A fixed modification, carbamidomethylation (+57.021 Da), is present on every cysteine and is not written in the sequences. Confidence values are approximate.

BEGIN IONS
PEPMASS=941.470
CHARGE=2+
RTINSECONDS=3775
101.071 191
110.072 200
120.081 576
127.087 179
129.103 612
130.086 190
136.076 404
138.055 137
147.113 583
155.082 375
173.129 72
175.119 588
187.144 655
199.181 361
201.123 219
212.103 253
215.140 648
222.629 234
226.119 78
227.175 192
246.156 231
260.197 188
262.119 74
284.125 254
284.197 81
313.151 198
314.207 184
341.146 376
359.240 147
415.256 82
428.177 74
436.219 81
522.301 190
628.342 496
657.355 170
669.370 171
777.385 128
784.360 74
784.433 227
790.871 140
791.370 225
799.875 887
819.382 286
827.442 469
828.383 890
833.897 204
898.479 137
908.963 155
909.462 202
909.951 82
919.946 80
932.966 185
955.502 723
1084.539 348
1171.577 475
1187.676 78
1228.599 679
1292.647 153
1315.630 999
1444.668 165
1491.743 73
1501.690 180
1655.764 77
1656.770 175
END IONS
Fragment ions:
175.119 → y1 +R
246.156 → y2 +A
359.240 → y3 +I
522.301 → y4 +Y
669.370 → y5 +F
827.442 → y7 +GT
898.479 → y8 +A
955.502 → y9 +G
1084.539 → y10 +E
1171.577 → y11 +S
1228.599 → y12 +G
1315.630 → y13 +S
1444.668 → y14 +E
1501.690 → y15 +G
799.875 → y16 2+ +P
1655.764 → y17 +G
828.383 → y17 2+
227.175 → b2 +LL
284.197 → b3 +G
790.871 → y16-H2O 2+
791.370 → y16-NH3 2+
819.382 → y17-H2O 2+
199.181 → a2
932.966 → p-NH3 2+
127.087 → int GP-CO
155.082 → int GP
212.103 → int GPG
284.125 → int PGE
341.146 → int GPGE
428.177 → int PGESG
120.081 → F immonium
136.076 → Y immonium
Proposed sequence: LLGPGESGSEGAGTFYIAR
ID confidence: 99%
Elemental formula: C83H128N22O28
Explained intensity: 62%
From protein: Helicase MOV-10 (MOV10, Q9HCE1)
Location: 218-236
Protein's organism: Homo sapiens

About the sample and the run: Organism(s): Homo sapiens. Recorded for this sample: material: kidney tissue; method: LC-MS/MS, Q Exactive HF. The experiment used HCD for fragmentation.